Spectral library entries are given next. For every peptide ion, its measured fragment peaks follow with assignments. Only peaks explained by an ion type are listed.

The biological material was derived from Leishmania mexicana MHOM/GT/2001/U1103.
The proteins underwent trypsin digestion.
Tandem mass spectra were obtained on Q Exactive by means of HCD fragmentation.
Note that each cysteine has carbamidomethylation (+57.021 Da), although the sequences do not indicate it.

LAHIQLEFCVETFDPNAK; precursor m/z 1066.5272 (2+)
  184.11:21 internal PN-CO
  209.10:78 internal AH
  212.10:163 internal PN
  218.15:139 y2
  223.16:161 internal HI-CO
  229.12:33 internal VE
  242.15:56 internal IQ
  243.13:29 internal LE
  251.15:131 internal HI
  283.14:184 internal PNA
  304.18:125 b3-H2O
  308.11:38 internal FC
  315.17:71 y3-NH3
  322.19:999 b3
  332.19:98 y3
  379.21:64 internal HIQ
  407.28:74 a4
  411.23:51 y4-H2O
  412.22:132 y4-NH3
  429.25:931 y4
  435.27:176 b4
  450.25:41 internal AHIQ
  492.29:40 internal HIQL
  535.33:29 a5
  544.27:109 y5
  563.33:185 b5
  648.42:35 a6
  676.42:99 b6
  691.34:47 y6
  792.39:75 y7
  805.46:96 b7
  921.43:52 y8
  952.53:68 b8
  1112.55:55 b9
  1180.53:35 y10
  1211.62:20 b10
  1327.60:46 y11
  1456.65:45 y12
  1570.76:57 b13-H2O
  1571.74:38 b13-NH3
  1680.76:47 y14-NH3
P(correct): 99%

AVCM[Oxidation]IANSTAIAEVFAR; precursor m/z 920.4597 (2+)
  201.09:22 internal AE
  219.11:23 internal FA
  233.13:108 internal M[Oxidation]I-CO
  246.16:91 y2
  261.13:58 internal M[Oxidation]I
  308.07:506 internal CM[Oxidation]
  331.14:371 b3
  376.20:65 y3-NH3
  393.22:178 y3
  407.14:48 internal VCM[Oxidation]
  421.16:261 internal CM[Oxidation]I
  478.18:175 b4
  492.19:120 internal CM[Oxidation]IA
  492.29:225 y4
  563.26:67 a5
  591.26:57 b5
  598.30:54 b6-CH4SO
  621.34:112 y5
  692.37:320 y6
  805.46:184 y7
  876.49:290 y8
  977.54:277 y9
  1046.56:23 y10-H2O
  1064.57:434 y10
  1160.61:50 y11-H2O
  1161.59:127 y11-NH3
  1178.62:691 y11
  1231.65:58 y12-H2O
  1232.63:181 y12-NH3
  1249.65:999 y12
  1345.71:67 y13-NH3
  1362.74:361 y13
  1445.78:127 y14-CH4SO
P(correct): 99%